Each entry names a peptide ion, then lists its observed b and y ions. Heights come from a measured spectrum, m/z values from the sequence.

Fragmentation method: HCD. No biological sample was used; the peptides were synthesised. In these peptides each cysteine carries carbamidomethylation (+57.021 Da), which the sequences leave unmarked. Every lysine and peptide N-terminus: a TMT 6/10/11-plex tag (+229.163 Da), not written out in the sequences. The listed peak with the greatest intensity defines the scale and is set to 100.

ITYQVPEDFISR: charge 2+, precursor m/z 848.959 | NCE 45
175.119:56.0 [y1]
262.151:17.0 [y2]
343.254:100.0 [b1]
432.217:5.0 [y7^2+]
444.302:51.0 [b2]
522.303:71.0 [y4]
607.365:35.0 [b3]
637.330:11.0 [y5]
735.424:52.0 [b4]
766.373:1.0 [y6]
834.492:11.0 [b5]
863.426:11.0 [y7]
962.494:3.0 [y8]
1090.553:1.0 [y9]
1175.615:2.0 [b8]
1253.616:1.0 [y10]
1354.664:2.0 [y11]

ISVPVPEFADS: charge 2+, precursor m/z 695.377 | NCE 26
221.077:3.0 [y2]
343.254:2.0 [b1]
430.286:2.0 [b2]
439.182:4.0 [y4]
529.355:18.0 [b3]
626.407:3.0 [b4]
665.278:26.0 [y6]
725.476:100.0 [b5]
861.399:3.0 [y8]
951.571:27.0 [b7]
1098.640:8.0 [b8]
1169.677:3.0 [b9]

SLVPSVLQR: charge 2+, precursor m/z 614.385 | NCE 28
175.119:43.0 [y1]
317.202:26.0 [b1]
430.286:39.0 [b2]
529.355:100.0 [b3]
699.415:88.0 [y6]
713.440:13.0 [b5]
798.483:24.0 [y7]
812.508:33.0 [b6]
911.567:21.0 [y8]
925.592:25.0 [b7]
1053.651:24.0 [b8]

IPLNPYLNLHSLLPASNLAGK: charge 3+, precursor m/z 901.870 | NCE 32
343.254:24.0 [b1]
376.276:6.0 [y1]
433.297:9.0 [y2]
493.795:4.0 [y8^2+]
504.334:11.0 [y3]
550.337:1.0 [y9^2+]
553.391:2.0 [b3]
617.418:4.0 [y4]
667.434:12.0 [b4]
702.914:20.0 [b10^2+]
718.925:6.0 [y12^2+]
731.461:4.0 [y5]
746.430:40.0 [b11^2+]
802.972:24.0 [b12^2+]
818.493:7.0 [y6]
832.488:1.0 [y14^2+]
859.514:40.0 [b13^2+]
889.530:4.0 [y7]
927.550:3.0 [b6]
943.559:2.0 [b15^2+]
986.583:100.0 [y8]
1019.088:2.0 [y17^2+]
1040.634:5.0 [b7]
1099.667:15.0 [y9]
1136.157:1.0 [b19^2+]
1154.677:8.0 [b8]
1181.178:11.0 [y20^2+]
1212.751:7.0 [y10]
1267.761:14.0 [b9]
1299.783:12.0 [y11]
1436.842:5.0 [y12]
1718.020:1.0 [b13]

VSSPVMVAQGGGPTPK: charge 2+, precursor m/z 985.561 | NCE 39
329.239:32.0 [b1]
376.276:13.0 [y1]
416.271:28.0 [b2]
473.328:100.0 [y2]
503.303:33.0 [b3]
574.376:2.0 [y3]
600.355:1.0 [b4]
671.429:24.0 [y4]
699.424:30.0 [b5]
728.450:9.0 [y5]
785.472:8.0 [y6]
830.464:31.0 [b6]
842.493:18.0 [y7]
929.533:15.0 [b7]
970.552:6.0 [y8]
1000.570:8.0 [b8]
1041.589:10.0 [y9]
1128.628:4.0 [b9]
1140.657:3.0 [y10]
1185.650:1.0 [b10]
1242.671:1.0 [b11]
1271.698:3.0 [y11]
1299.693:2.0 [b12]
1467.819:2.0 [y13]
1641.883:1.0 [y15]

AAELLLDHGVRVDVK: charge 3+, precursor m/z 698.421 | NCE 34
301.207:13.0 [b1]
372.244:6.0 [b2]
376.276:22.0 [y1]
423.274:1.0 [y5^2+]
475.344:21.0 [y2]
501.287:19.0 [b3]
546.816:2.0 [b8^2+]
569.848:100.0 [y8^2+]
575.327:6.0 [b9^2+]
590.371:6.0 [y3]
614.371:20.0 [b4]
627.362:2.0 [y9^2+]
683.904:2.0 [y10^2+]
689.440:7.0 [y4]
702.912:3.0 [b11^2+]
727.455:15.0 [b5]
740.446:2.0 [y11^2+]
796.988:4.0 [y12^2+]
809.959:9.0 [b13^2+]
840.539:6.0 [b6]
861.509:2.0 [y13^2+]
897.028:4.0 [y14^2+]
955.566:42.0 [b7]
1138.689:4.0 [y8]
1248.715:2.0 [b10]

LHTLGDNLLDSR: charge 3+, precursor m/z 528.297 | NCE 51
175.119:25.0 [y1]
240.660:33.0 [b2^2+]
262.151:100.0 [y2]
291.184:14.0 [b3^2+]
343.254:99.0 [b1]
376.237:1.0 [b5^2+]
377.178:9.0 [y3]
433.750:2.0 [b6^2+]
480.313:46.0 [b2]
490.262:5.0 [y4]
581.361:8.0 [b3]
603.346:3.0 [y5]
717.389:5.0 [y6]
866.493:2.0 [b6]
889.437:3.0 [y8]

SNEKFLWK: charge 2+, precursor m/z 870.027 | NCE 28
317.202:20.0 [b1]
376.276:100.0 [y1]
431.245:16.0 [b2]
459.276:4.0 [b4^2+]
532.811:18.0 [b5^2+]
560.288:32.0 [b3]
562.355:73.0 [y2]
589.353:26.0 [b6^2+]
590.386:36.0 [y5^2+]
654.908:10.0 [y6^2+]
675.439:44.0 [y3]
682.392:23.0 [b7^2+]
711.929:23.0 [y7^2+]
822.508:45.0 [y4]
917.546:64.0 [b4]
1064.614:78.0 [b5]
1177.698:92.0 [b6]
1179.765:26.0 [y5]
1308.808:8.0 [y6]
1363.777:47.0 [b7]
1422.851:17.0 [y7]

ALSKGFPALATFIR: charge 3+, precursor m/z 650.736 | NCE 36
175.119:63.6 [y1]
288.203:6.1 [y2]
301.207:24.2 [b1]
414.291:15.1 [b2]
429.794:15.1 [b4^2+]
435.271:3.0 [y3]
444.769:3.0 [y8^2+]
458.305:30.3 [b5^2+]
501.323:6.1 [b3]
531.839:87.9 [b6^2+]
536.319:6.1 [y4]
580.366:6.1 [b7^2+]
607.356:12.1 [y5]
615.884:75.8 [b8^2+]
672.426:51.5 [b9^2+]
707.945:54.5 [b10^2+]
720.440:12.1 [y6]
725.443:9.1 [y11^2+]
758.469:54.5 [b11^2+]
768.959:24.2 [y12^2+]
791.477:9.1 [y7]
825.501:30.3 [y13^2+]
832.003:12.1 [b12^2+]
888.530:100.0 [y8]
915.603:3.0 [b5]
1035.599:9.1 [y9]
1062.671:6.1 [b6]
1092.620:24.2 [y10]